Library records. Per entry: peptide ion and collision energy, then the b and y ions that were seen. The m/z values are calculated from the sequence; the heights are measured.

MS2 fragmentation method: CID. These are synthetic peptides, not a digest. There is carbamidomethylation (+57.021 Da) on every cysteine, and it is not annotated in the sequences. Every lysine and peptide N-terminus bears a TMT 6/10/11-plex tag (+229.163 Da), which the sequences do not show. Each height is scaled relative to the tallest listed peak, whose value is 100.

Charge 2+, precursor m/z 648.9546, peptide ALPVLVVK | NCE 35
-----
mass=883.618, height=100 = y6
mass=414.291, height=58 = b2
mass=301.207, height=36 = b1
mass=475.344, height=22 = y2
mass=376.276, height=16 = y1
mass=574.413, height=15 = y3
mass=822.565, height=14 = b6
mass=996.702, height=13 = y7
mass=687.497, height=12 = y4
mass=723.497, height=12 = b5
mass=610.413, height=10 = b4
mass=921.633, height=10 = b7
mass=786.565, height=3 = y5
mass=511.344, height=2 = b3
mass=498.855, height=1 = y7²⁺
-----

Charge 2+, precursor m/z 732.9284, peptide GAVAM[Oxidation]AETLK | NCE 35
-----
mass=358.229, height=100 = b2
mass=376.276, height=100 = y1
mass=457.297, height=100 = b3
mass=528.334, height=100 = b4
mass=590.407, height=100 = y3
mass=790.487, height=100 = y5
mass=1008.560, height=100 = y7
mass=489.360, height=50 = y2
mass=875.449, height=50 = b7
mass=1089.581, height=50 = b9
-----

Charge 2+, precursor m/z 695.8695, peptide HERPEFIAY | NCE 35
-----
mass=605.333, height=100 = b8²⁺
mass=569.814, height=67 = b7²⁺
mass=513.271, height=42 = y4
mass=439.738, height=31 = b5²⁺
mass=496.272, height=20 = b2
mass=895.467, height=15 = y7
mass=652.373, height=13 = b3
mass=1024.510, height=12 = y8
mass=1025.537, height=11 = b6
mass=367.229, height=10 = b1
mass=1138.621, height=9 = b7
mass=878.468, height=6 = b5
mass=739.366, height=5 = y6
mass=1209.658, height=4 = b8
mass=253.118, height=3 = y2
mass=375.216, height=3 = b4²⁺
mass=366.202, height=2 = y3
mass=512.759, height=2 = y8²⁺
mass=642.313, height=1 = y5
-----

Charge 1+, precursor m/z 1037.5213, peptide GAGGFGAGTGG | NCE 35
-----
mass=747.399, height=100 = b7
mass=676.362, height=84 = b6
mass=804.420, height=77 = b8
mass=905.468, height=75 = b9
mass=619.340, height=63 = b5
mass=962.489, height=52 = b10
mass=472.272, height=31 = b4
mass=415.250, height=18 = b3
mass=358.229, height=14 = b2
mass=751.337, height=4 = y10
mass=419.188, height=2 = y6
mass=680.300, height=2 = y9
mass=362.167, height=1 = y5
mass=566.257, height=1 = y7
mass=623.278, height=1 = y8
-----

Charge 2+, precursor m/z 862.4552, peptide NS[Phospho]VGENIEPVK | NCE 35
-----
mass=814.524, height=100 = y5
mass=572.397, height=19 = y3
mass=1114.631, height=12 = y8
mass=1152.514, height=10 = b8
mass=1213.699, height=7 = y9
mass=376.276, height=6 = y1
mass=701.440, height=5 = y4
mass=928.567, height=5 = y6
mass=796.344, height=4 = b5
mass=1023.471, height=4 = b7
mass=1348.635, height=3 = b10
mass=344.213, height=2 = b1
mass=511.211, height=2 = b2
mass=910.387, height=2 = b6
mass=667.301, height=1 = b4
mass=690.852, height=1 = y10²⁺
mass=1057.609, height=1 = y7
-----

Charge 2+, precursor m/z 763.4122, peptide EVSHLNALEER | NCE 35
-----
mass=731.368, height=100 = y6
mass=1068.543, height=52 = y9
mass=546.288, height=49 = y4
mass=1167.612, height=45 = y10
mass=981.511, height=41 = y8
mass=1222.663, height=41 = b9
mass=980.536, height=40 = b7
mass=491.259, height=37 = y8²⁺
mass=359.213, height=34 = b1
mass=1351.706, height=33 = b10
mass=682.372, height=32 = b4
mass=304.162, height=31 = y2
mass=458.281, height=26 = b2
mass=545.313, height=26 = b3
mass=547.314, height=24 = b8²⁺
mass=844.452, height=22 = y7
mass=676.356, height=19 = b10²⁺
mass=795.456, height=19 = b5
mass=909.499, height=16 = b6
mass=1093.620, height=16 = b8
mass=455.253, height=14 = b6²⁺
mass=611.835, height=12 = b9²⁺
mass=617.325, height=12 = y5
mass=433.204, height=10 = y3
mass=584.309, height=6 = y10²⁺
mass=398.232, height=2 = b5²⁺
-----